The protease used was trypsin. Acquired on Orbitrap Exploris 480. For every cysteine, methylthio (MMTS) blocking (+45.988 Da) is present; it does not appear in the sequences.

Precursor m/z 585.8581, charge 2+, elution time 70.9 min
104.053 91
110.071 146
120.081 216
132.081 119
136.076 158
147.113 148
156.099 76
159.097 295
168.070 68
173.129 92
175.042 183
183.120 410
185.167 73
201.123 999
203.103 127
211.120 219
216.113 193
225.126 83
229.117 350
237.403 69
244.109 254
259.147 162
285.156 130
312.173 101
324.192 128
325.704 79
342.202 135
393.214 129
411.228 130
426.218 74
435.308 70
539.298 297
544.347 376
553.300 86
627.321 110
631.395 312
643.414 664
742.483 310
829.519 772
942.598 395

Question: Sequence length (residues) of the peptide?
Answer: It contains 11 residues.

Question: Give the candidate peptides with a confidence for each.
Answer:
1. EVLSVVGNLLK	very high, 99%

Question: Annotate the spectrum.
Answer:
- a2, 201.12
- y8, 829.52
- y6, 643.41
- y9, 942.60
- y5, 544.35
- b2, 229.12
- y7, 742.48
- y1, 147.11
- b3, 342.20
- b4-H2O, 411.23
- int. GNL, 285.16
- b3-H2O, 324.19

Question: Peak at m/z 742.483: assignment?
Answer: The m/z 742.483 peak is y7, meaning the last 7 residues (VVGNLLK), charge 1+.

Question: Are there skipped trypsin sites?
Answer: No site was missed.

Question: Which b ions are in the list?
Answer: b2 and b3.